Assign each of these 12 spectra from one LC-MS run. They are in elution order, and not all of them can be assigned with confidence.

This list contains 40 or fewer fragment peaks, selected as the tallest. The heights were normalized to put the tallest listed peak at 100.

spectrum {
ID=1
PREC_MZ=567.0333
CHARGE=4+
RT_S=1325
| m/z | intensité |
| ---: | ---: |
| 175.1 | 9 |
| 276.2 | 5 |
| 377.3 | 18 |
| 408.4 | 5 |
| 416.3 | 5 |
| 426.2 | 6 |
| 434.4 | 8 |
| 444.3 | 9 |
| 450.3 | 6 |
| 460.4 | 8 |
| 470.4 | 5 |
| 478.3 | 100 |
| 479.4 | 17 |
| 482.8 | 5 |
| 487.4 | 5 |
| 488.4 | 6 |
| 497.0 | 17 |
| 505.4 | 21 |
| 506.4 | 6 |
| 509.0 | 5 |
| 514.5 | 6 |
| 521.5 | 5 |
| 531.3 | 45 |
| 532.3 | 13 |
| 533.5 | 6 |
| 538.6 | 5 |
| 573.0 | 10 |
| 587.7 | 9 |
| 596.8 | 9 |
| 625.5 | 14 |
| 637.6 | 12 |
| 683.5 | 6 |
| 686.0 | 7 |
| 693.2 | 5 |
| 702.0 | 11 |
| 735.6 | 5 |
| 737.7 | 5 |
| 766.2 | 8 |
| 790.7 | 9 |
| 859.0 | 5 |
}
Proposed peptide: GEKELLIGNEKVSSGHATTTR plus a calcium ion in place of two protons (+37.947 Da), site not determined
Conf.: high
Not ruled out: none found
Marked peaks:
- y1, 175.1
- y2, 276.2
- y3, 377.3
- y4-H2O, 460.4
- y4, 478.3
- y4 isotope, 479.4
- b9^2, 497.0
- y10^2, 509.0
- y5-H2O, 531.3
- y5-H2O isotope, 532.3
- y11^2, 573.0
- b17^3, 596.8
- b11^2, 625.5
- y12^2, 637.6
- b15^2, 790.7
- b16^2, 859.0

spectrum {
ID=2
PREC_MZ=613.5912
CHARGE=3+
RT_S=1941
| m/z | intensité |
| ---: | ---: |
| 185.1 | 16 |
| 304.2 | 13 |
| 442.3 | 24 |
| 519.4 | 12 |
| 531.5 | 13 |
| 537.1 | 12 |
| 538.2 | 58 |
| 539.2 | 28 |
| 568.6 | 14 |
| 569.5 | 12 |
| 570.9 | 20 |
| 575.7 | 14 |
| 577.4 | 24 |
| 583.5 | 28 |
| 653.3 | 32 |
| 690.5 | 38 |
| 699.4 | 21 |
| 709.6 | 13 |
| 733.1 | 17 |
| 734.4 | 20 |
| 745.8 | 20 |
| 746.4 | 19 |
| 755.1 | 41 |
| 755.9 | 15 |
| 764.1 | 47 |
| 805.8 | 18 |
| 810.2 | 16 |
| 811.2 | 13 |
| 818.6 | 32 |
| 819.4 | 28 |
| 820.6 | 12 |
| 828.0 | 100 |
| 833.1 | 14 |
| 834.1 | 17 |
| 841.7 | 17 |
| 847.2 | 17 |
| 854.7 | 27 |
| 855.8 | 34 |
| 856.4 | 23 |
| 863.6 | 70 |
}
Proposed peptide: LAKEYEATLEDC[Carbamidomethyl]C[Carbamidomethyl]AK and a calcium ion in place of two protons (+37.947 Da), position not fixed by the fragments
Conf.: high
Not ruled out: none found
Marked peaks:
- b2, 185.1
- b4, 442.3
- y4, 538.2
- y4 isotope, 539.2
- y5, 653.3
- y11^2, 699.4
- b6, 734.4
- y12^2, 764.1
- y13^2, 828.0
- y14^2, 863.6

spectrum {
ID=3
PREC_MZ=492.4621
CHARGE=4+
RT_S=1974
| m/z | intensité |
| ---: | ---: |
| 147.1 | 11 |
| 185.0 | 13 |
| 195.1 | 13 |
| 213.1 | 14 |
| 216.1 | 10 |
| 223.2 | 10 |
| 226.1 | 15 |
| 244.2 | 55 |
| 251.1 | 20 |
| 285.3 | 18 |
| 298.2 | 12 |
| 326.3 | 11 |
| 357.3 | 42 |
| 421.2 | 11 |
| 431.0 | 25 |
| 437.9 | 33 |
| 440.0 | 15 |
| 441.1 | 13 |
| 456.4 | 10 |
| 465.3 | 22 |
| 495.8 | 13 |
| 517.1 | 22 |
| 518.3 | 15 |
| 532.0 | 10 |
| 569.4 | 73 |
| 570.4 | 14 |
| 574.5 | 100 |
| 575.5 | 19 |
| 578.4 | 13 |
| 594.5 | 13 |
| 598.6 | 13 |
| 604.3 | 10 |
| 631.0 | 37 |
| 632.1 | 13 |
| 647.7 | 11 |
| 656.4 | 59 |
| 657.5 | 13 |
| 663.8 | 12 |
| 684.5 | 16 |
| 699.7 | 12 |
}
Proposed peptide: NEC[Carbamidomethyl]FLNHKDDSPDLPK plus a calcium ion in place of two protons (+37.947 Da), site not determined
Conf.: low
Not ruled out: none found
Marked peaks:
- y1, 147.1
- a2, 216.1
- b2-H2O or y2-H2O, 226.1
- y2, 244.2
- y5^2, 285.3
- y3, 357.3
- b10^3, 437.9
- y5, 569.4
- y5 isotope, 570.4
- y6 or b10^2, 656.4

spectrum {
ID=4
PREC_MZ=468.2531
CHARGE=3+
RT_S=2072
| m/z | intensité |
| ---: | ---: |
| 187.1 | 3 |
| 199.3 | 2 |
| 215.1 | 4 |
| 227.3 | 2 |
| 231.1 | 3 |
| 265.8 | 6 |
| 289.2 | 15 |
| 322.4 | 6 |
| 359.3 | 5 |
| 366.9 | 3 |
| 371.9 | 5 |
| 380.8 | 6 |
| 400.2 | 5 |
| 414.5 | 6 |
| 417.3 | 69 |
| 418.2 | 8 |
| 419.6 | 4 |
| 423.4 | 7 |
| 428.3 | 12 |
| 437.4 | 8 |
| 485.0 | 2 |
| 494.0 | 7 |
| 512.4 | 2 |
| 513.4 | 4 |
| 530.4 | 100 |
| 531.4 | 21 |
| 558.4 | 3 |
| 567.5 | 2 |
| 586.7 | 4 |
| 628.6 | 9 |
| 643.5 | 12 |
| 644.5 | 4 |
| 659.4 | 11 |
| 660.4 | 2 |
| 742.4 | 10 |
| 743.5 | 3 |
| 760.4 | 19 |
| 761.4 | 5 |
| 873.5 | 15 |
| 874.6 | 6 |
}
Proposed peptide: unknown

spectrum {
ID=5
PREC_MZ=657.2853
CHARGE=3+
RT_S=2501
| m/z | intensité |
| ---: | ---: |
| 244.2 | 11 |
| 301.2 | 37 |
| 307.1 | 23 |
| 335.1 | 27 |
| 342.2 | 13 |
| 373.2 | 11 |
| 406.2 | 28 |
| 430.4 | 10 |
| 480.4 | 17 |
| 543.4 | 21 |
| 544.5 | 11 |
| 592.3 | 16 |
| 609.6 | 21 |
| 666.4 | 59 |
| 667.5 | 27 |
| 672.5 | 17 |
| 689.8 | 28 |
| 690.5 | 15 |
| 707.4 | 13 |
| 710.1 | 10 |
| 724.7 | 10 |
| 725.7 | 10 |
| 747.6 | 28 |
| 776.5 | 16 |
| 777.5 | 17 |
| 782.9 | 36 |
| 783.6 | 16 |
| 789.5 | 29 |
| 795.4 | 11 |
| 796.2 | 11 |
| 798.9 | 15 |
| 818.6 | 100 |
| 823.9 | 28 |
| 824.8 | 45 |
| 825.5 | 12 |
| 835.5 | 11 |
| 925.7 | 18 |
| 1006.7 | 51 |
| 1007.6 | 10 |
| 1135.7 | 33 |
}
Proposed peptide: C[Propionamide]C[Carbamidomethyl]AADDKEGC[Carbamidomethyl]FVLEGPK
Conf.: high
Not ruled out: none found
Marked peaks:
- y2, 244.2
- y3, 301.2
- a2, 307.1
- b2, 335.1
- b3, 406.2
- y4, 430.4
- y5, 543.4
- b5, 592.3
- y12^2, 689.8
- b6, 707.4
- y13^2, 747.6
- y14^2, 782.9
- y7, 789.5
- y15^2, 818.6
- b7 or b14^2, 835.5
- y9, 1006.7
- y9 isotope, 1007.6
- y10, 1135.7

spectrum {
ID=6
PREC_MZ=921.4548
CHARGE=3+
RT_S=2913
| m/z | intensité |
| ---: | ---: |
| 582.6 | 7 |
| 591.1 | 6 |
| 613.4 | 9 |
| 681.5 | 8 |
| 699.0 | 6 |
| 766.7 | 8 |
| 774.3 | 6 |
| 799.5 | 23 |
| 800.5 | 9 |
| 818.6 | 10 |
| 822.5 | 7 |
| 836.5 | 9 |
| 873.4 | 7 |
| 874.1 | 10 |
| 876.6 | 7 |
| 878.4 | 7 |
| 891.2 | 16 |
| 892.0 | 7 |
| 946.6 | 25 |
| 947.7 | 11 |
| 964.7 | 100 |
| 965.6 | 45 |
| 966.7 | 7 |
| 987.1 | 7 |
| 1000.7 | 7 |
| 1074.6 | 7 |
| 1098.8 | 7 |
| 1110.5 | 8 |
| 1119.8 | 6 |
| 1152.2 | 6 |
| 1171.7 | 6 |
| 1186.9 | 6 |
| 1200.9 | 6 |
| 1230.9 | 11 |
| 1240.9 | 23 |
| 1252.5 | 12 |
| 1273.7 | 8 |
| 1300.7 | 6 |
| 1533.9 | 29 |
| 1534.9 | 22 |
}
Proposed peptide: IFTNDADFSGITNDHKPAVSQVVHK with a sodium ion in place of a proton (+21.982 Da) (unlocalised)
Conf.: low
Not ruled out: none found
Marked peaks:
- b5, 613.4
- b7, 799.5
- b7 isotope, 800.5
- b16-H2O^2, 891.2
- b8, 946.6
- b8 isotope, 947.7
- y9, 964.7
- y9 isotope, 965.6
- b14, 1533.9
- b14 isotope, 1534.9

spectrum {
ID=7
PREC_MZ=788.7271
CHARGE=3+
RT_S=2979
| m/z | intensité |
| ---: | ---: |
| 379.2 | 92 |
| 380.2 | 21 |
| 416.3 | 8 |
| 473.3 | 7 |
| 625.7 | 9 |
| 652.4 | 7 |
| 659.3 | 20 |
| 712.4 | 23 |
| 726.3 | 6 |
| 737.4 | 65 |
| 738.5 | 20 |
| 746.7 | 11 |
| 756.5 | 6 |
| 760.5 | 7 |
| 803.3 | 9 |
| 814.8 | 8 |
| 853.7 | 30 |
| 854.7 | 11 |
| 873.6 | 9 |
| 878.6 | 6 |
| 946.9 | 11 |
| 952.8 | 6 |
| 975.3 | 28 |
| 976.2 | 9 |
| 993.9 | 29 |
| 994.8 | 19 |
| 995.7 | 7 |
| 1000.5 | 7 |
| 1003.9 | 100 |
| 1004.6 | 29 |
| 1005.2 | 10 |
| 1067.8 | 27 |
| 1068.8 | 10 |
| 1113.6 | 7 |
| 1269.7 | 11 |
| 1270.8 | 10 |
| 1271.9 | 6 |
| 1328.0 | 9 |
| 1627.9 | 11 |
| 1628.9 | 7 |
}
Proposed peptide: unidentified

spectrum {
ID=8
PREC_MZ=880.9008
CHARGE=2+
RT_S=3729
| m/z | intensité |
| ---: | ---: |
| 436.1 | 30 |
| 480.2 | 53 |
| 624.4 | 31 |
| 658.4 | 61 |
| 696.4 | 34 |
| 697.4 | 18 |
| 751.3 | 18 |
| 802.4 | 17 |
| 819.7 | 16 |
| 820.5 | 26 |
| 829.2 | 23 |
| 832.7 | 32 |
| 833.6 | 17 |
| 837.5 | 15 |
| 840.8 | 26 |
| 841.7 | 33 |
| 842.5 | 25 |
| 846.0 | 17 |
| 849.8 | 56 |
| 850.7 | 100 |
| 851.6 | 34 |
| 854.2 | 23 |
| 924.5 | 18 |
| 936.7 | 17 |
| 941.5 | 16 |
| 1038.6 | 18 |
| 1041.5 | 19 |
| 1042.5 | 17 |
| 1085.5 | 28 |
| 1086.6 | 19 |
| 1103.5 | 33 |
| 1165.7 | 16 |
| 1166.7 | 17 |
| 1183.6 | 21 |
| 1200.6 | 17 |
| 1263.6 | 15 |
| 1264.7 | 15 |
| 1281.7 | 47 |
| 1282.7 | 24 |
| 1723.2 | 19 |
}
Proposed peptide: MKGLIDEVNQDFTGR with a calcium ion in place of two protons (+37.947 Da); the site is not settled
Conf.: high
Not ruled out: none found
Marked peaks:
- y4, 480.2
- b6, 658.4
- y13^2, 751.3
- y7-NH3, 820.5
- y7, 837.5
- b8, 924.5
- y8, 936.7
- b9, 1038.6
- y9-H2O, 1085.5
- y9-H2O isotope, 1086.6
- y9, 1103.5
- b10, 1166.7
- y10-H2O, 1200.6
- b11-H2O, 1263.6
- b11-H2O isotope, 1264.7
- b11, 1281.7
- b11 isotope, 1282.7

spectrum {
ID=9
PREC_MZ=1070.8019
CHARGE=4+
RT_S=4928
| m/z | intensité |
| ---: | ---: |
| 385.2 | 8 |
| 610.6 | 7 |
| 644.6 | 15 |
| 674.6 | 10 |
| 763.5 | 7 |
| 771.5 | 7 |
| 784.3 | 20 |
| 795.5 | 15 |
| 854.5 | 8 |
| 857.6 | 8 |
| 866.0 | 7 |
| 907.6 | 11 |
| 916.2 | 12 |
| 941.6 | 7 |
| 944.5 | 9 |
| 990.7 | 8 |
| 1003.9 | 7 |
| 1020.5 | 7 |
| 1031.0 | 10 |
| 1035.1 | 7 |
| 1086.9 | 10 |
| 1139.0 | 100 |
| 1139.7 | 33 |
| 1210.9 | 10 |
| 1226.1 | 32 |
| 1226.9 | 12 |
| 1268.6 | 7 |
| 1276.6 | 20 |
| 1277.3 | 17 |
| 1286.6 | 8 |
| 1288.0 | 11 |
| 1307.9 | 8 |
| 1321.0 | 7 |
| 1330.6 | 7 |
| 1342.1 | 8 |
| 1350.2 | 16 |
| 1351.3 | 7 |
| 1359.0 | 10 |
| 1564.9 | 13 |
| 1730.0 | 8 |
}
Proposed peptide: EFGSPQGVSLHSVDAAFTC[Propionamide]PGSSQLHIVAGQKLWWLDLK
Conf.: very low
Not ruled out: none found
Marked peaks:
- y5, 674.6
- b8-H2O, 784.3
- b18^2, 916.2
- y20^2, 1139.0
- b11, 1139.7
- y21^2, 1226.1
- y22^2, 1276.6
- b25^2, 1288.0
- b13-H2O, 1307.9
- y23^2, 1350.2
- b16-H2O, 1564.9
- b17, 1730.0

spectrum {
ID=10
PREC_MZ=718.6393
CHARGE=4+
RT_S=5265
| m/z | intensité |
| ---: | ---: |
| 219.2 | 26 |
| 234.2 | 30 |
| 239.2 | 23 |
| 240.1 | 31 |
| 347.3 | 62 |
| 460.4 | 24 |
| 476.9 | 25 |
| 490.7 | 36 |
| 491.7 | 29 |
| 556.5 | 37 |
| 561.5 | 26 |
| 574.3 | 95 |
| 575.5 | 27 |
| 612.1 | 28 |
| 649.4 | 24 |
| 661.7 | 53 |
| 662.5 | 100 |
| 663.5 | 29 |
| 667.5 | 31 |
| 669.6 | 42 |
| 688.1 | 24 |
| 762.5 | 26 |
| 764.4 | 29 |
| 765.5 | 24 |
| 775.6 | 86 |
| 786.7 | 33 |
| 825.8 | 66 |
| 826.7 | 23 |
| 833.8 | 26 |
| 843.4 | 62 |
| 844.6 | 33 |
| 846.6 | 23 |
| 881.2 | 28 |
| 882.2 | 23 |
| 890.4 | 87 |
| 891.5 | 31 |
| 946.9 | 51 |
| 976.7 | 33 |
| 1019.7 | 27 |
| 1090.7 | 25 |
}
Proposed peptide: unknown

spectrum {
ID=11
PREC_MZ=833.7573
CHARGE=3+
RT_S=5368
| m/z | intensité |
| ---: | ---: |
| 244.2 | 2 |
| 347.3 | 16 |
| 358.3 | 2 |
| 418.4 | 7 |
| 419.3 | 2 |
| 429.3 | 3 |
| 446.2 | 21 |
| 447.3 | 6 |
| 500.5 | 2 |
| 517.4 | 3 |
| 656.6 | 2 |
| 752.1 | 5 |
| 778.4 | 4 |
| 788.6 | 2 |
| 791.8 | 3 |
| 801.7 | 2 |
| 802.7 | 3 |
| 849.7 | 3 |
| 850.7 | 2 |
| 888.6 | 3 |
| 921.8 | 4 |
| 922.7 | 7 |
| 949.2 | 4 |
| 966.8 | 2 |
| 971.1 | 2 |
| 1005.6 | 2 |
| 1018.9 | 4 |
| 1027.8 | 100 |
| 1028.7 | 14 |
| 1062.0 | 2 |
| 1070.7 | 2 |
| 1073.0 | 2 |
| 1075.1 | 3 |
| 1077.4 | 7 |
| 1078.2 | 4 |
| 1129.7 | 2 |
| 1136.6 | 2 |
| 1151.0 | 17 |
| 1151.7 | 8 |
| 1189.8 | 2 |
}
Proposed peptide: AQFVPLPGSVSVEFAVAATDC[Carbamidomethyl]IAK and a sodium ion in place of a proton (+21.982 Da), position not fixed by the fragments
Conf.: low
Not ruled out: none found
Marked peaks:
- b3, 347.3
- b4-NH3, 429.3
- b4, 446.2
- b4 isotope, 447.3
- b6, 656.6
- y7, 778.4
- y18^2, 922.7
- y20^2, 1027.8
- y21^2, 1077.4
- y22^2, 1151.0

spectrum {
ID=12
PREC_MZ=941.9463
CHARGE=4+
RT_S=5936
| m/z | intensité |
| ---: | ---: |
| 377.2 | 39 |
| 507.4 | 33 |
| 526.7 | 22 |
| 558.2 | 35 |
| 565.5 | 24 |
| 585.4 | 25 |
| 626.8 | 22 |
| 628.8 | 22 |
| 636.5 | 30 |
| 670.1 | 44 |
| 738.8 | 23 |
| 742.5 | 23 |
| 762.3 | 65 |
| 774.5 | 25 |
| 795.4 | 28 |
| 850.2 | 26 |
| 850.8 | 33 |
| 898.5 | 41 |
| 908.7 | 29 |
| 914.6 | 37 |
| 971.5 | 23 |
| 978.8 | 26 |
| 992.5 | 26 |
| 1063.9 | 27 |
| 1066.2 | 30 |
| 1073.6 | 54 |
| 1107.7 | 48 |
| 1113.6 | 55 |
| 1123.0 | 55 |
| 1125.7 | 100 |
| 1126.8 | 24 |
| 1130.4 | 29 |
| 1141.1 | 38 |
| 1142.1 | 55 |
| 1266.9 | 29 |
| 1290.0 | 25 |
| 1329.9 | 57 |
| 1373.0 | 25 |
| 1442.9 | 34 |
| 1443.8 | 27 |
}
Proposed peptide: TGPAASTLSDGAAAEALVESSEVAVIGFFKDVESDSAK plus a calcium ion in place of two protons (+37.947 Da), site not determined
Conf.: low
Not ruled out: none found
Marked peaks:
- y5, 507.4
- y6, 636.5
- y9, 978.8
- y10-H2O, 1107.7
- y10, 1125.7
- y10 isotope, 1126.8
- y21^2, 1141.1
- y12, 1329.9
- y13, 1442.9
- y13 isotope, 1443.8

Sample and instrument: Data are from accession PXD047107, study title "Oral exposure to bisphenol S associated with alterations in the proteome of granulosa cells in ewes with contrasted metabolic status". Origin (species): Ovis aries. Sample conditions: strain: Ile-de-France; material: granulosa cells from preovulatory follicles; fraction: gel band 2. The peptides result from digestion with trypsin. Mass spectrometer used: LTQ Orbitrap Velos. Fragments were measured at unit resolution, so match them within 0.5 m/z.